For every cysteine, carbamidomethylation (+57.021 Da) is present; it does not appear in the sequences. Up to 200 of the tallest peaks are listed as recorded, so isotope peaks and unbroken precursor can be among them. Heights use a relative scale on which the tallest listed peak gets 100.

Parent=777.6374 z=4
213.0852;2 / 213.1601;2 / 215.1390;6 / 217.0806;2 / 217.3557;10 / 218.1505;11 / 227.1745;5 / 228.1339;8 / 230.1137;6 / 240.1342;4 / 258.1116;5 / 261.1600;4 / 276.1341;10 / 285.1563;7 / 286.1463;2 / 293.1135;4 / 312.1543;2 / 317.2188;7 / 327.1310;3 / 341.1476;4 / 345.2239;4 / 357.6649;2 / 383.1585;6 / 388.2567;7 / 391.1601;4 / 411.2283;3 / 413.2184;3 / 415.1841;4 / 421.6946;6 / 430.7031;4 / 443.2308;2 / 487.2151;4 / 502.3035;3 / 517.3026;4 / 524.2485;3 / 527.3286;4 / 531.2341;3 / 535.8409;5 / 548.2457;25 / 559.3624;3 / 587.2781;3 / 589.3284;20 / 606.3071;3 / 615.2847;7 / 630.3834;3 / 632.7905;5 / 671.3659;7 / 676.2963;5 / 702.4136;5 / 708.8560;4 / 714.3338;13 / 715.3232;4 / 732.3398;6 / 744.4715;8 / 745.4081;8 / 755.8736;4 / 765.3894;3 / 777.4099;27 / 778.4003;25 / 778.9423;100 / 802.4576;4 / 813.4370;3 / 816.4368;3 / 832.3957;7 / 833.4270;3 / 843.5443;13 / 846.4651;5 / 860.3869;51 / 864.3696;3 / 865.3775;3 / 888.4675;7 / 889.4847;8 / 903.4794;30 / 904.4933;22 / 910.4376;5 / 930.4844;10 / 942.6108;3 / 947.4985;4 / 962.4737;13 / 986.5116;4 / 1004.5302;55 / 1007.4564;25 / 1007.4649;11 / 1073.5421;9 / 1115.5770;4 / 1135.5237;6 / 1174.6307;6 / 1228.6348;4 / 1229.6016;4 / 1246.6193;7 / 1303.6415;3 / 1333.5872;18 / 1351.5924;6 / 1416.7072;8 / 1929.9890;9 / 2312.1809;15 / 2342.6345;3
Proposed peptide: ERFDPSQFQESIVQGLNQTGTDLEAVAK, probability 99%
Modifications: none | Calculated mass: 3106.5207 Da | Error: -0.1 ppm | Explained intensity: 46% | Bond coverage: 19 of 27 | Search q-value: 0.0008 | Precursor neutral mass: 3106.520 Da
Interpreted peaks: {"1004.5302": "y(10)", "860.3869": "b(7)", "903.4794": "y(9)", "1007.4564": "b(8)", "548.2457": "b(4)", "1333.5872": "b(11)-H2O", "714.3338": "b(6)-H2O", "218.1505": "y(2)", "276.1341": "int. QF", "228.1339": "int. VQ", "745.4081": "y(7)", "1416.7072": "y(14)", "285.1563": "int. VQG", "671.3659": "y(13)-H2O++", "1246.6193": "y(12)", "832.3957": "a(7)", "317.2188": "y(3)", "388.2567": "y(4)", "230.1137": "int. QT", "1135.5237": "b(9)", "732.3398": "b(6)", "421.6946": "b(7)-H2O++", "1351.5924": "b(11)", "846.4651": "y(8)", "632.7905": "b(10)++", "676.2963": "b(11)++", "708.8560": "y(14)++", "986.5116": "y(10)-H2O", "517.3026": "y(5)", "1115.5770": "y(11)-NH3", "1228.6348": "y(12)-H2O", "430.7031": "b(7)++", "1229.6016": "y(12)-NH3", "813.4370": "y(16)-H2O++", "630.3834": "y(6)", "443.2308": "y(9)-H2O++", "213.1601": "int. IV", "286.1463": "b(2)", "357.6649": "b(6)-H2O++", "217.0806": "int. ES", "213.0852": "int. DP"}

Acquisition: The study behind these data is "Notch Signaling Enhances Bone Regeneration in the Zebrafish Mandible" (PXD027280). The sample under study is from Danio rerio. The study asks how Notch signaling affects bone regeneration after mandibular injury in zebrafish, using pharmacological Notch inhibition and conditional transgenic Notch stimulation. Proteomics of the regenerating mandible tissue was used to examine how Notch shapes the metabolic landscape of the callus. Recorded for this sample: material: regenerating mandible tissue. Protease for the digest: trypsin. Spectra were acquired on Q Exactive HF. Peaks come from MaxQuant's processed lists, in which most multiply charged fragments are given as 1+.